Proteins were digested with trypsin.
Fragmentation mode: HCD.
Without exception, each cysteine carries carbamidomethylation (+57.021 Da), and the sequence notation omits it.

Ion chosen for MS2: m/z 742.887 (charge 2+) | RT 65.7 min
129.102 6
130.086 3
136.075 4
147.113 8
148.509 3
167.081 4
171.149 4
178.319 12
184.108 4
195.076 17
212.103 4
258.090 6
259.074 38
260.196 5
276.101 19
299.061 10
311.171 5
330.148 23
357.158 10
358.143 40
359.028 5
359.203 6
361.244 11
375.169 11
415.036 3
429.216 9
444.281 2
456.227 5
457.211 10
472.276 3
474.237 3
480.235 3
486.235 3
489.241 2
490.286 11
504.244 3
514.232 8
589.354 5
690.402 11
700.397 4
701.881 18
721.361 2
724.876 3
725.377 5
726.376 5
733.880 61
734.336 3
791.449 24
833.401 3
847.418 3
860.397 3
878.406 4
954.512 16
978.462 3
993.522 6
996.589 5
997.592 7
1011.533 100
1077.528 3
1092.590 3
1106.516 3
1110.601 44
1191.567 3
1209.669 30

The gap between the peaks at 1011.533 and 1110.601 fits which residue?
Here the gap is 99.068, a match for valine (V) with its residue mass of 99.068.

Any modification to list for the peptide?
Yes, it is modified: oxidation on M2.

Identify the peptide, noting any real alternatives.
QM(+15.99)VVGYTTVETLK, probability 99%

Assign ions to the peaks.
y1 (147.113), y2 (260.196), y3 (361.244), y4 (490.286), y5 (589.354), y6 (690.402), y7 (791.449), y8 (954.512), y9 (1011.533), y10 (1110.601), y11 (1209.669), b2 (276.101), b3 (375.169), b4 (474.237), y1-H2O (129.102), y1-NH3 (130.086), y4-H2O (472.276), y9-H2O (993.522), y10-H2O (1092.590), b2-CH4SO (212.103), b2-H2O (258.090), b2-NH3 (259.074), b3-CH4SO (311.171), b3-H2O (357.158), b3-NH3 (358.143), b4-H2O (456.227), b4-NH3 (457.211), b5-NH3 (514.232), b8-H2O (878.406), b9-NH3 (978.462), b10-H2O (1106.516), precursor-H2O++ (733.880), Y immonium (136.075)

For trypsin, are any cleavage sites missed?
Zero.